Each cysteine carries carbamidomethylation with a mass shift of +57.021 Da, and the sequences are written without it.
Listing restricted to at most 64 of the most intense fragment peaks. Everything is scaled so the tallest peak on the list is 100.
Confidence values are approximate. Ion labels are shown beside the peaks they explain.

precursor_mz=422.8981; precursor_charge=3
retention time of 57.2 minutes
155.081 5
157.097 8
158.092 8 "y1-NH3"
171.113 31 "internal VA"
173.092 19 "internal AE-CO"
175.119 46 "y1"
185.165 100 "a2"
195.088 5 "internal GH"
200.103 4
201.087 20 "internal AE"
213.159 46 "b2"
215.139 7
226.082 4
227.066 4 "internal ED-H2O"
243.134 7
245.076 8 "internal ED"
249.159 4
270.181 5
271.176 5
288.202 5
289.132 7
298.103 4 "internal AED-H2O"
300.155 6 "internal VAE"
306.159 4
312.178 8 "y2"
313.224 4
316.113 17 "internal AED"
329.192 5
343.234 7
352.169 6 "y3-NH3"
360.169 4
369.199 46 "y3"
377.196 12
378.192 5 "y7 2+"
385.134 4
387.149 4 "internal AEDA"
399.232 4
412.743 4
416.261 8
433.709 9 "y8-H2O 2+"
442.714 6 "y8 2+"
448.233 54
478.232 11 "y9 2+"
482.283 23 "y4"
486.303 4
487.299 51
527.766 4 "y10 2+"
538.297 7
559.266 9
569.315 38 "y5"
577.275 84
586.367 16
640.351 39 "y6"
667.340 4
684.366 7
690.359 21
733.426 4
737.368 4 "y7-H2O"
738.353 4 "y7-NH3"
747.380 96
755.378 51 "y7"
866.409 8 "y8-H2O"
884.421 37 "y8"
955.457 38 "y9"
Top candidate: VLVAEDASLGHR
Posterior probability: 0.99
Modifications: none
Mass error: -0.3 ppm
Share of listed intensity explained: 58%
Bonds covered: 10 of 11
Protein's organism: Ruegeria pomeroyi
Order not fixed by the main ion series: V1-L2

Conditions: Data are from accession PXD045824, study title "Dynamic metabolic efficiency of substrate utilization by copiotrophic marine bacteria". Species in the dataset: Alteromonas macleodii and Ruegeria pomeroyi DSS-3. The sample: strain: DSS-3; material: cells; medium: acetate. Enzyme: trypsin. Analysis was carried out on Orbitrap Fusion.